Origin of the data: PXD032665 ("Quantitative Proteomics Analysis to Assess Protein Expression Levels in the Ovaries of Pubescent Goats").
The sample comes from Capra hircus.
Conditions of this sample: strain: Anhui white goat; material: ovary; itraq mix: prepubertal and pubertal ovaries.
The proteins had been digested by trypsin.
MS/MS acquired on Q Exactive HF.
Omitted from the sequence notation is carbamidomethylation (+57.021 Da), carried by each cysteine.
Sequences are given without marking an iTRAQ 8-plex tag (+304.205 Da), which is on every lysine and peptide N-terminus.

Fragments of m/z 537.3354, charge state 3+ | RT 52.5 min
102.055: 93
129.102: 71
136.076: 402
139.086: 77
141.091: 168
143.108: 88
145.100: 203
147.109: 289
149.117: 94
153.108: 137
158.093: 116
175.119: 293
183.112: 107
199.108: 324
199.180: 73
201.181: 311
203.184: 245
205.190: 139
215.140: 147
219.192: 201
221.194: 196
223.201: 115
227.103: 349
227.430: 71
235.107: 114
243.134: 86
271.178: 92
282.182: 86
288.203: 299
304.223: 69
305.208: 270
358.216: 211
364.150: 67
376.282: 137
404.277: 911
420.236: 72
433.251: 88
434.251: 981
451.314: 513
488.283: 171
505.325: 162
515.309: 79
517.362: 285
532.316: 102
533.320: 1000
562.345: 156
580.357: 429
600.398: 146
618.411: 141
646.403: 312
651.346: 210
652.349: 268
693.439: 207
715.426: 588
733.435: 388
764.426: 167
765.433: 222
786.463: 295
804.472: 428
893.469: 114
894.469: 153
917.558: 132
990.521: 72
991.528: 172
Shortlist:
1) EVISALLEK - 99%
Elemental formula: C59[13C]14H128N16[15N]2O21 | Calculated mass: 1608.9912 Da | Precursor error: -4.2 ppm | Bonds covered: 8 of 8 | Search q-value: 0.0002 | Precursor neutral mass: 1608.984 Da | Residues the ladder does not order: none
Fragment assignments: imm E = 102.055; cleaved tag = 305.208; b1 = 434.251; y1 = 451.314; a2 = 505.325; b2-H2O = 515.309; b2 = 533.320; y2-H2O = 562.345; y2 = 580.357; a3 = 618.411; b3 = 646.403; y3 = 693.439; b4-H2O = 715.426; b4 = 733.435; b5-H2O = 786.463; b5 = 804.472; b6 = 917.558